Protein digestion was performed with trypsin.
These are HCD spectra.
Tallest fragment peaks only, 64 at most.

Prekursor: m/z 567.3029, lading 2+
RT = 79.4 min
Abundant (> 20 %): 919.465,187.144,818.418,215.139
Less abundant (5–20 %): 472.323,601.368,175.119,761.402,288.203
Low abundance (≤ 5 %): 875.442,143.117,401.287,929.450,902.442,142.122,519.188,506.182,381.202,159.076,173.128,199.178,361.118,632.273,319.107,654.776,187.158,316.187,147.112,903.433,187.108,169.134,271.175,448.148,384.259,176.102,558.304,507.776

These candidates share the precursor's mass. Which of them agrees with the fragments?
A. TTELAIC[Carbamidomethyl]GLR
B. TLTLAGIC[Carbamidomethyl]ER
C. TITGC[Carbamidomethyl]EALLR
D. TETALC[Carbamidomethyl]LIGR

C, namely TITGC[Carbamidomethyl]EALLR. Matched b and y fragment ions: 2 for A, 5 for B, 11 for C and 1 for D.

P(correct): 99%
Ions assigned:
175.12 y1
288.20 y2
401.29 y3
472.32 y4
601.37 y5
761.40 y6
381.20 y6^2+
818.42 y7
919.47 y8
215.14 b2
316.19 b3
271.18 y2-NH3
384.26 y3-NH3
902.44 y8-NH3
507.78 y9-H2O^2+
187.14 a2
159.08 int TG
319.11 int TGC[Carbamidomethyl]
361.12 int C[Carbamidomethyl]EA
448.15 int TGC[Carbamidomethyl]E